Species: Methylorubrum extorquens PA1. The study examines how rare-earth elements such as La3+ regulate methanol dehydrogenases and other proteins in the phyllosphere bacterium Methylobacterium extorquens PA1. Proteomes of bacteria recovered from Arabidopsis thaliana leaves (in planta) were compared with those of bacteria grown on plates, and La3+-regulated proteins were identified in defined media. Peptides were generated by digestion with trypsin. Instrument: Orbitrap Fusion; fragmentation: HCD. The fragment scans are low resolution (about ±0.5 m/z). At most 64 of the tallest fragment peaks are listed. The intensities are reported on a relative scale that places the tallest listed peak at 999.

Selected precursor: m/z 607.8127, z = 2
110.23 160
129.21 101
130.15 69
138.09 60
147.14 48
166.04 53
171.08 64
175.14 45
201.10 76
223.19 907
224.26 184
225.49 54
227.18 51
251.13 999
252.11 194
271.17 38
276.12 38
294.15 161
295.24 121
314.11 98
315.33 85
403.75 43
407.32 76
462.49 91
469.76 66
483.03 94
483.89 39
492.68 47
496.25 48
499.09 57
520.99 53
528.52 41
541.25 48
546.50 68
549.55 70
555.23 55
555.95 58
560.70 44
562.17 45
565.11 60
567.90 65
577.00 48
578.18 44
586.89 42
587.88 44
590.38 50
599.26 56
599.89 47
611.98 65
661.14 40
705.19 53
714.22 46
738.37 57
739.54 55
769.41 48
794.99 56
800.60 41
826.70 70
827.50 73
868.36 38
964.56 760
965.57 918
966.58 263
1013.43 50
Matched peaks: 175.14 y1 +R, 496.25 y4 +AYS, 738.37 y6 +IE, 964.56 y8 +PE, 483.03 y8^2, 251.13 b2 +HL, 590.38 b5 +PEI, 223.19 a2
Best candidate: HLPEIEAYSR [very likely, 90%]
Calculated monoisotopic mass: 1213.6091 Da; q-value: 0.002; Organism: Methylorubrum extorquens; Observed mass: 1213.611 Da; Order taken from the database: H1-L2, P3-E4, A7-S9